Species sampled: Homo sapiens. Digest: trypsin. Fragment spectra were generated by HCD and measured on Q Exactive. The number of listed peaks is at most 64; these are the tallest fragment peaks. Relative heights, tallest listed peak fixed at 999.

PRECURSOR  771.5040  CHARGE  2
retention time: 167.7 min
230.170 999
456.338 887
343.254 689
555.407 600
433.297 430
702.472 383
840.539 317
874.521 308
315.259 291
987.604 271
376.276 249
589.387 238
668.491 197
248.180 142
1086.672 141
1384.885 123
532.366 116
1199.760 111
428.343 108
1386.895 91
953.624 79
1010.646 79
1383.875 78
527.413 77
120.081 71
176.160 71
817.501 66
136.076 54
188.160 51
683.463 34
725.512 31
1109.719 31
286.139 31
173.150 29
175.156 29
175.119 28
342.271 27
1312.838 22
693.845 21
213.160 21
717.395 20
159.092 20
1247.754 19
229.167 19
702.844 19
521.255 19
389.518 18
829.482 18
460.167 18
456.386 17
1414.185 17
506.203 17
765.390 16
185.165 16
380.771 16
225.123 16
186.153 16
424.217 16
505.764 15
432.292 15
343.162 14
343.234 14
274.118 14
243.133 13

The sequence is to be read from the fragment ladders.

Precursor at m/z 771.5040 and 2+, hence neutral mass 1540.993 Da.

y ions read from the C-terminal end; the starting point is water plus a proton (19.018):
y1 376.276: +357.258 = K(+229.16)
y2 433.297: +57.021 = G
y3 532.366: +99.069 = V
y4 589.387: +57.021 = G
y5 702.472: +113.085 = L/I
y6 817.501: +115.029 = D
y7 874.521: +57.020 = G
y8 987.604: +113.083 = L/I
y9 1086.672: +99.068 = V
y10 1199.760: +113.088 = L/I
Beyond the last y ion, up to the whole peptide (MH+): 342.24 = L/I with the terminal +229.16

Stepping through the b ions from the N-terminus, beginning from a proton (1.007):
b1 343.254: +342.247 = L/I with the terminal +229.16
b2 456.338: +113.084 = L/I
b3 555.407: +99.069 = V
b4 668.491: +113.084 = L/I
b5 725.512: +57.021 = G
b6 840.539: +115.027 = D
b7 953.624: +113.085 = L/I
b8 1010.646: +57.022 = G
b9 1109.719: +99.073 = V
From the last b ion to the whole peptide (MH+ - H2O): 414.27 = a gap that may be G + K(+229.16) (this step gives no order)

We match the spectrum to [TMT6plex]-LLVIGDLGVGK[TMT6plex], calculated mass 1540.996 Da. The mass differences alone cannot distinguish L from I.

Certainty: 0.99
Explained peaks:
376.276	y1
433.297	y2
532.366	y3
589.387	y4
702.472	y5
817.501	y6
874.521	y7
987.604	y8
1086.672	y9
1199.760	y10
343.254	b1
456.338	b2
555.407	b3
668.491	b4
725.512	b5
840.539	b6
953.624	b7
1010.646	b8
1109.719	b9
315.259	a1
428.343	a2
527.413	a3
185.165	int(LV-CO)
213.160	int(LV)
286.139	int(IGD)
343.162	int(GDLG)
230.170	tag ion